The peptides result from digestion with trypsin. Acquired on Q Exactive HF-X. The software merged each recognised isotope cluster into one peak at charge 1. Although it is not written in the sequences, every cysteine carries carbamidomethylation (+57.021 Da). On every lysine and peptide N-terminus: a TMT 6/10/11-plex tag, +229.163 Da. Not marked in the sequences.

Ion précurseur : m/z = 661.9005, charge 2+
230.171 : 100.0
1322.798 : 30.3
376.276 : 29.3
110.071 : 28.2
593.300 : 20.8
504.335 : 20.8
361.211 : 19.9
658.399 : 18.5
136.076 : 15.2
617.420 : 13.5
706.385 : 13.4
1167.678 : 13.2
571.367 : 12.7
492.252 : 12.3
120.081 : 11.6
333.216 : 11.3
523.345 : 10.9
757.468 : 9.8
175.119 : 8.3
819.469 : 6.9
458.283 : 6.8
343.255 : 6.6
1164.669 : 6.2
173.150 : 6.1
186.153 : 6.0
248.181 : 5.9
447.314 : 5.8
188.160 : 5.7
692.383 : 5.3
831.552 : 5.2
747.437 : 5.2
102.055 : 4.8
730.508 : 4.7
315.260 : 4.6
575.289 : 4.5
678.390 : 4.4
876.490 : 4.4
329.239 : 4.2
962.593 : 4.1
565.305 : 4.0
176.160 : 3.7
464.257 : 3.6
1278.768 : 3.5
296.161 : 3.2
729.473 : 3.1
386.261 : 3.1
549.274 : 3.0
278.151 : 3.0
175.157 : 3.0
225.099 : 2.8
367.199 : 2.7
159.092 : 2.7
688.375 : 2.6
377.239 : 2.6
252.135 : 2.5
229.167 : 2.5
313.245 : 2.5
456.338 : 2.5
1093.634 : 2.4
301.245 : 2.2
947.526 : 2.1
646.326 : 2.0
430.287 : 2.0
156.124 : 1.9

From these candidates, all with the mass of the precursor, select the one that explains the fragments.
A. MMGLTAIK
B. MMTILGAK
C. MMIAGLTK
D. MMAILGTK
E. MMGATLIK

The answer is B. Matched b and y ions per candidate: 7 for A, 14 for B, 6 for C, 6 for D and 7 for E.

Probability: 99%
Fragment assignments:
230.171,tag ion
333.216,a1
361.211,b1
376.276,y1
430.287,y2-17
447.314,y2
464.257,a2
492.252,b2
504.335,y3
565.305,a3
575.289,b3-18
593.300,b3
617.420,y4
678.390,a4
688.375,b4-18
706.385,b4
730.508,y5
819.469,b5
831.552,y6
876.490,b6
947.526,b7
962.593,y7
1322.798,precursor